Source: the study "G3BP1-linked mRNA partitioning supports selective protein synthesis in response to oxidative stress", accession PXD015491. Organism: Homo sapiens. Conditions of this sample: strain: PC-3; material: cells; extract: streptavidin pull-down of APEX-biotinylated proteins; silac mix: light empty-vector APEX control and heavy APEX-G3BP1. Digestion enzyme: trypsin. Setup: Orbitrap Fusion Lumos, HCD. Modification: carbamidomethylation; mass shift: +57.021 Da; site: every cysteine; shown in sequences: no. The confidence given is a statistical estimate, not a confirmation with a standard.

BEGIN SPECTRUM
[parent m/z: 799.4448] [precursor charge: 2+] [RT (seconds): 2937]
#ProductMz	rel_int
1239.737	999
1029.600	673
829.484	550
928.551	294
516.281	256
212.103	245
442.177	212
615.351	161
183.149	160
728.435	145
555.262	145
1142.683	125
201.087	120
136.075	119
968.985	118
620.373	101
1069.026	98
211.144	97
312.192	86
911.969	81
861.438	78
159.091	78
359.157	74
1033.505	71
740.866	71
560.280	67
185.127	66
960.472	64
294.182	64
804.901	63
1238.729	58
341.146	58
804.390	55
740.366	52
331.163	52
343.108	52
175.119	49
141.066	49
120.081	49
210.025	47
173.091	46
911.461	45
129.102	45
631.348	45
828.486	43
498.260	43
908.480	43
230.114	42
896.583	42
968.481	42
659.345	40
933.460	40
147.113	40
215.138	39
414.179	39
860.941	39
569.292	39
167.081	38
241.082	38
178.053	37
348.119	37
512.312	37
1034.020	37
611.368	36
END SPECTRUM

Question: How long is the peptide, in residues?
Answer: A total of 15 residues.

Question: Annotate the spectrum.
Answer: immonium Y = 136.075; b2-H2O = 141.066; internal TA = 173.091; internal PI-CO = 183.149; y1 = 185.127; internal AE = 201.087; internal PI = 211.144; b3-H2O = 212.103; internal IT = 215.138; b3 = 230.114; internal PIT-H2O = 294.182; internal PIT = 312.192; y2-NH3 = 331.163; b4-H2O = 341.146; b4 = 359.157; internal PITVT = 512.312; y4 = 516.281; b6 = 569.292; y11-H2O 2+ = 611.368; y5 = 615.351; y11 2+ = 620.373; y6 = 728.435; y7 = 829.484; y8 = 928.551; y9 = 1029.600; y10 = 1142.683; y11 = 1239.737

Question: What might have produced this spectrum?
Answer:
1) GTAEPITVTIVPAYR[+10.0083] (prob. 99%)